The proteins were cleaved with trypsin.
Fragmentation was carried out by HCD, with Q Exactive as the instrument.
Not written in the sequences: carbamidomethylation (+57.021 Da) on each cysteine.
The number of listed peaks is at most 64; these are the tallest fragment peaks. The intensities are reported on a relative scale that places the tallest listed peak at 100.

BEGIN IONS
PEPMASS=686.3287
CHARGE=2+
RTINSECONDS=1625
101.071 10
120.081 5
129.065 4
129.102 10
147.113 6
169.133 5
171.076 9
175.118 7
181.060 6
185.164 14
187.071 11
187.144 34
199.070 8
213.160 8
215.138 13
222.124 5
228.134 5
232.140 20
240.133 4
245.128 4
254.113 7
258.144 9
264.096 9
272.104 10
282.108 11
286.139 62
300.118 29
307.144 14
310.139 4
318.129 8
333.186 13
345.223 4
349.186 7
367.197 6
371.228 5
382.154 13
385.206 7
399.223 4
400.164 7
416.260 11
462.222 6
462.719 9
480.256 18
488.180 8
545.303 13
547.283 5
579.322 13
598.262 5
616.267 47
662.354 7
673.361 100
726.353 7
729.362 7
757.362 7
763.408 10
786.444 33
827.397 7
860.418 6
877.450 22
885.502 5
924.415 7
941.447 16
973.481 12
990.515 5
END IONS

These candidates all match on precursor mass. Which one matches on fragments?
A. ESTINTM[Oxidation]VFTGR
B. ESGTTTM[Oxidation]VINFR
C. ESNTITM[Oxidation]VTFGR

Which one? A, ESTINTM[Oxidation]VFTGR. Counting the matched b and y ions gives 9 for A, 1 for B and 6 for C.

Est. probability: 99%
Fragment annotation:
mz,ion
120.081,imm F
175.118,y1
199.070,b2-H2O
232.140,y2
300.118,b3-H2O
318.129,b3
333.186,y3
462.222,y8-H2O²⁺
462.719,y8-NH3²⁺
480.256,y4
579.322,y5
662.354,y6-CH4SO
726.353,y6
763.408,y7-CH4SO
827.397,y7
877.450,y8-CH4SO
924.415,y8-NH3
941.447,y8